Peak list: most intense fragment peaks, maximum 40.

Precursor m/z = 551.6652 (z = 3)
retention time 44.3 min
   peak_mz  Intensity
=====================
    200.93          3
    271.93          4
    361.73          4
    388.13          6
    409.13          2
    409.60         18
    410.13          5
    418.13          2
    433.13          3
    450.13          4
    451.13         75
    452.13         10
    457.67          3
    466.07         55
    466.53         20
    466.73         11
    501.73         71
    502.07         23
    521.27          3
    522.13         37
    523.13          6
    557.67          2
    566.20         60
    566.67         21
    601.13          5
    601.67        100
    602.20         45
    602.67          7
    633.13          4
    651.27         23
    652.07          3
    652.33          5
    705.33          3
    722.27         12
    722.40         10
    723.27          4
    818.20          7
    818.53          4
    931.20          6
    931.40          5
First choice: [+304.2071]-QSANLLAEAK[+304.2071] [almost certain, 99%]
Calculated mass: 1651.9754 Da
Mass error: -1.0 ppm
Explained intensity: 68%
Backbone bonds with an ion: 5 of 9
Protein's organism: Staphylococcus aureus
Neutral mass: 1651.974 Da
Specificity: one end was not made by the enzyme
Identified fragments: 601.67 [b9++] | 451.13 [y1+] | 501.73 [b7++] | 566.20 [b8++] | 466.07 [b6++] | 522.13 [y2+] | 651.27 [y3+] | 722.27 [y4+] | 452.13 [y1+ isotope] | 523.13 [y2+ isotope] | 931.40 [b6+] | 633.13 [y3-H2O+] | 361.73 [y4++] | 652.07 [y3+ isotope] | 409.13 [y5-H2O++] | 418.13 [y5++]

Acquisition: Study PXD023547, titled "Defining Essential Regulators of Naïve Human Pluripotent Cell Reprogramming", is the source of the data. In terms of species, the sample is from Homo sapiens. The study identifies regulators of human primed-to-naïve pluripotent stem cell reprogramming using a genome-wide CRISPR screen. The mass spectrometry part uses qPLEX-RIME to compare chromatin-bound interactors of the PRC1.3 subunit PCGF3 in primed cells, primed cells after 48 hours in 5i/L/A reprogramming medium, naïve cells and primed cells lacking PCGF3/5, multiplexed with TMT 16-plex. Recorded for this sample: material: pluripotent stem cell chromatin; extract: anti-PCGF3+5 chromatin immunoprecipitation (RIME). Proteins were digested with trypsin. Spectra from Orbitrap Fusion Lumos, fragmentation method CID. Low-resolution MS/MS; allow 0.5 m/z on fragment masses.